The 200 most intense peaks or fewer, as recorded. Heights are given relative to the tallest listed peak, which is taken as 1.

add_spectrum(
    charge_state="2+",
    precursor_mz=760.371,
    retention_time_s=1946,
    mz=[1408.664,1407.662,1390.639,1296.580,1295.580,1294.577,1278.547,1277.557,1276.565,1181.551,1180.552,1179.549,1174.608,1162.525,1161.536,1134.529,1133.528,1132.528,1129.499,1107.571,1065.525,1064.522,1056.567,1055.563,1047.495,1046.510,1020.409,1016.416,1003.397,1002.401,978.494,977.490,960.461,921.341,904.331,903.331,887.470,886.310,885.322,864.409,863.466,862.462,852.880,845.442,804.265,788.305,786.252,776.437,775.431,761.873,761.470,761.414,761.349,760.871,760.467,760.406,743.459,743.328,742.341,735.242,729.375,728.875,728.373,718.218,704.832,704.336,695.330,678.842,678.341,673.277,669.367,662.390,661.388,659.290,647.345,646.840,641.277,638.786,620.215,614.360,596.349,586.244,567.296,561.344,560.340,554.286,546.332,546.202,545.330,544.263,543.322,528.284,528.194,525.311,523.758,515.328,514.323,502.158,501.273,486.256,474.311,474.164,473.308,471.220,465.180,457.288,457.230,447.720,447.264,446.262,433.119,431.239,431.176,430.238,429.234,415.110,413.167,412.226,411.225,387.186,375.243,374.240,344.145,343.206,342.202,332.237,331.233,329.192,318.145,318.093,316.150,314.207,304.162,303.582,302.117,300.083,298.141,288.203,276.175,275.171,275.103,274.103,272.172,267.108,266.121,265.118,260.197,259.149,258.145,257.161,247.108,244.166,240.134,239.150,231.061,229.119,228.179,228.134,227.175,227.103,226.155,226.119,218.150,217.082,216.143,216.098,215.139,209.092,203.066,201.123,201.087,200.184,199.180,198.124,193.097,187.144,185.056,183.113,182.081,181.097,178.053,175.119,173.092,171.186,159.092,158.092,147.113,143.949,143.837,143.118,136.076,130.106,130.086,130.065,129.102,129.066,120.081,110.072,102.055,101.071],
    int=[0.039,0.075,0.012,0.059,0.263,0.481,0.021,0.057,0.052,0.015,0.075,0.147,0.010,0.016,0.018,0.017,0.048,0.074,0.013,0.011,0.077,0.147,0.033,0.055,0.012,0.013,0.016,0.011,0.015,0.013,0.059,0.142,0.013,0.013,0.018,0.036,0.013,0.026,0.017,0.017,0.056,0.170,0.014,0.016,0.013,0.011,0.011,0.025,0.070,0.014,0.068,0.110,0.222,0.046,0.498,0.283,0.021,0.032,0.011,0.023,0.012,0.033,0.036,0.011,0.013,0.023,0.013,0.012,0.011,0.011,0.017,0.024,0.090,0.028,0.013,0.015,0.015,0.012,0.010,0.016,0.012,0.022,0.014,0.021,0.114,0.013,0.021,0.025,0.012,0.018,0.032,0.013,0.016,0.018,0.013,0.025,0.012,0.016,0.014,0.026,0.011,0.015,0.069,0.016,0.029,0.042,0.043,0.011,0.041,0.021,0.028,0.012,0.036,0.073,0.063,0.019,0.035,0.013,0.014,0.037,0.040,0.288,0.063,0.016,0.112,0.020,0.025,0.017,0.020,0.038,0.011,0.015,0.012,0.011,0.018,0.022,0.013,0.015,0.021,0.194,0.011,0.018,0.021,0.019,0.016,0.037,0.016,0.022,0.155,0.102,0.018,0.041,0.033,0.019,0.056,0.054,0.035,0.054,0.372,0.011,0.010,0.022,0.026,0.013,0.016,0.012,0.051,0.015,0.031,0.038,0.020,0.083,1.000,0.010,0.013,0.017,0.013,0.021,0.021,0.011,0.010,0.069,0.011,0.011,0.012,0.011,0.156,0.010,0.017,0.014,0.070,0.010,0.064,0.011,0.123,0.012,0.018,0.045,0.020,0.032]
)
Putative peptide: YPGM[Oxidation]PAFAPDKPGR (confidence 0.90)
Mods: oxidation on M4; Molecular formula: C69H102N18O19S; Intensity explained: 5%; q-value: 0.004; From protein: Serum paraoxonase/lactonase 3 (Pon3, Q62087); Organism: Mus musculus; Residues whose order the peaks leave open: P2-G3, P5-A6, F7-A8, P9-D10, P12-G13
Labelled peaks:
y1 +R 175.119
y3 +PG 329.192
y4 +K 457.288
y6 +PD 669.367
y8 +FA 887.470
y10 +PA 1055.563
y10²⁺ 528.284
y13²⁺ +PGM[Oxidation] 678.842
b3 +YPG 318.145
b4 +M[Oxidation] 465.180
y1-NH3 158.092
y13-CH4SO²⁺ 646.840
p-CH4SO²⁺ 728.373
Imm-F 120.081
Imm-Y 136.076
y13-CH4SO²⁺ M+1 647.345
p-CH4SO²⁺ M+1 728.875
p-CH4SO²⁺ M+2 729.375
y10 M+1 1056.567

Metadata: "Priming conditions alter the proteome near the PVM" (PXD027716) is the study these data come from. Taxonomy: Mus musculus. The sample: strain: T. gondii ME49 expressing GFP and luciferase; material: bone marrow-derived dendritic cells; treatment: Toxoplasma gondii infection; time: 2 h post-infection. The peptides come from proteins digested with trypsin. Mass spectrometer Q Exactive HF, fragmentation HCD.